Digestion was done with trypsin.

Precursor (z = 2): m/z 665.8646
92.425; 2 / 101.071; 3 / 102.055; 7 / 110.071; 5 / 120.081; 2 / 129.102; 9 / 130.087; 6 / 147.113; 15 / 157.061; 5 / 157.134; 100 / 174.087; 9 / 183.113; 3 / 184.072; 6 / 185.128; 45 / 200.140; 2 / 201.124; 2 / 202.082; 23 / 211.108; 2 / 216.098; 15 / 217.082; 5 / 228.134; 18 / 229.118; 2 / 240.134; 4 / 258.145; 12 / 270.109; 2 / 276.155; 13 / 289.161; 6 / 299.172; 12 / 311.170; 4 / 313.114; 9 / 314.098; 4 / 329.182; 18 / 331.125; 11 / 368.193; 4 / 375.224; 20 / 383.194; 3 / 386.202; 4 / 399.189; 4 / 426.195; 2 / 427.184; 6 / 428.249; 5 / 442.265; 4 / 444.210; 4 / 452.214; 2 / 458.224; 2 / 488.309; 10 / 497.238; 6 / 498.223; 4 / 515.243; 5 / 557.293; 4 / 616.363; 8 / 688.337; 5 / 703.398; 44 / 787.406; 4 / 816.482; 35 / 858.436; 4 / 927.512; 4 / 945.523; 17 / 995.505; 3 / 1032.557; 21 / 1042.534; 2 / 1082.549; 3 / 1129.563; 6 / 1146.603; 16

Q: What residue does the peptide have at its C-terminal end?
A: It is lysine (K).

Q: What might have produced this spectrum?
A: ALNSEISQIVEK, confident, 99%

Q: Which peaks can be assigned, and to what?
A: 101.071 -> immonium Q, 102.055 -> immonium E, 129.102 -> y_1-18, 130.087 -> y_1-17, 147.113 -> y_1, 157.134 -> a_2, 174.087 -> internal NS-28, 183.113 -> internal IS-18, 184.072 -> internal NS-18, 185.128 -> b_2, 200.140 -> internal LN-28, 201.124 -> internal IS, 202.082 -> internal NS, 211.108 -> internal VE-18, 216.098 -> internal SQ, 217.082 -> internal SE, 228.134 -> internal LN, 229.118 -> internal VE, 258.145 -> y_2-18, 276.155 -> y_2, 299.172 -> b_3, 311.170 -> internal ISQ-18, 313.114 -> internal NSE-18, 329.182 -> internal ISQ, 331.125 -> internal NSE, 368.193 -> b_4-18, 375.224 -> y_3, 386.202 -> b_4, 428.249 -> internal SQIV, 442.265 -> internal ISQI, 444.210 -> internal LNSE, 458.224 -> internal EISQ, 488.309 -> y_4, 497.238 -> b_5-18, 498.223 -> b_5-17, 515.243 -> b_5, 616.363 -> y_5, 703.398 -> y_6, 816.482 -> y_7, 927.512 -> y_8-18, 945.523 -> y_8, 1032.557 -> y_9, 1129.563 -> y_10-17, 1146.603 -> y_10